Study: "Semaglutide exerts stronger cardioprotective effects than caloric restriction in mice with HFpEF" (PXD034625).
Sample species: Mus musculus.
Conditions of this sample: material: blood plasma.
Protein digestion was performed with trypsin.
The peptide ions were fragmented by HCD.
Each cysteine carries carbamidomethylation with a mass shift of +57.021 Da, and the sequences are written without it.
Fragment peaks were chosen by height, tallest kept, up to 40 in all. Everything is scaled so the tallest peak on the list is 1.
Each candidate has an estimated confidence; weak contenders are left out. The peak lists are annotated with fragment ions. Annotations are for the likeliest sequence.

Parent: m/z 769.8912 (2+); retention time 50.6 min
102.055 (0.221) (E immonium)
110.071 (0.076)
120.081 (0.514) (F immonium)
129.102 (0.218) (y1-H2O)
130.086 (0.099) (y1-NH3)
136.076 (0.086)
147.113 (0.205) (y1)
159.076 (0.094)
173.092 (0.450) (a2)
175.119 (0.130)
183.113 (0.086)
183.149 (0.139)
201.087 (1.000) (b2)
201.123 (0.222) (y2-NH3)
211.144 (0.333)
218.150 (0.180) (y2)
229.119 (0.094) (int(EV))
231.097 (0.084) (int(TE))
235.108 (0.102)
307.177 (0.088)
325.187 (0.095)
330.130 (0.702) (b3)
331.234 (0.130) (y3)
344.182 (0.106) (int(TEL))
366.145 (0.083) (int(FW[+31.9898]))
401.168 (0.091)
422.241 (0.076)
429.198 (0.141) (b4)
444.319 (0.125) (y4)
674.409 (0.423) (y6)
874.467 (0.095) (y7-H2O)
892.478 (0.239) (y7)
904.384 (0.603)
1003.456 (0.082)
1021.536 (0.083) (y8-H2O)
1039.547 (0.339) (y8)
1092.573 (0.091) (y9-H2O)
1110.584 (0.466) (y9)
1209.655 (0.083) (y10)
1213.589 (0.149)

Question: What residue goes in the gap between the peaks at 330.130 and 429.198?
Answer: The gap is 99.068, which matches valine (V), residue mass 99.068.

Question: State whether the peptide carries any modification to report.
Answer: Yes. What should be reported: dioxidation on W7.

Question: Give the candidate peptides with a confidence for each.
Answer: AEEVAFW[+31.9898]TELLAK, high